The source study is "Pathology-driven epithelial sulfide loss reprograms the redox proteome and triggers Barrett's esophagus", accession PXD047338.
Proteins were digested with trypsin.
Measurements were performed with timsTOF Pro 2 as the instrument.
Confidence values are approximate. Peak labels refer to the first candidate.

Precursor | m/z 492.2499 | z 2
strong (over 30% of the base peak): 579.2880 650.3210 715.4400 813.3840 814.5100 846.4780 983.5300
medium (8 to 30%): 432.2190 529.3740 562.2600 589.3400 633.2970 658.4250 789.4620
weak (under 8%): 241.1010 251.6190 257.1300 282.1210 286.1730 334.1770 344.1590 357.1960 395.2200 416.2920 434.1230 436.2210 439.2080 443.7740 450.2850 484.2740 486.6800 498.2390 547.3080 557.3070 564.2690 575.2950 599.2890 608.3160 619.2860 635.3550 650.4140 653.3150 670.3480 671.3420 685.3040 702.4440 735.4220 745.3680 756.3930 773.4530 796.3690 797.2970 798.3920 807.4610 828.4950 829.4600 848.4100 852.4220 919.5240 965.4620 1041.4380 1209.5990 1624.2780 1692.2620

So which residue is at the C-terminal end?
Arginine, i.e. R.

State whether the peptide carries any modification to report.
No reportable modification.

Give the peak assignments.
432.2190: y4 | 579.2880: y5 | 650.3210: y6 | 813.3840: y7 | 334.1770: b3 | 562.2600: y5-NH3 | 633.2970: y6-NH3 | 796.3690: y7-NH3

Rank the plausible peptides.
GLYAFGAER
Certainty: very high
Alternatives: none
Likely also present: HGSLGFLPR, 2+, precursor 492.27. Ions: 282.1210: b3 | 589.3400: y5 | 599.2890: b6 | 789.4620: y7 | 846.4780: y8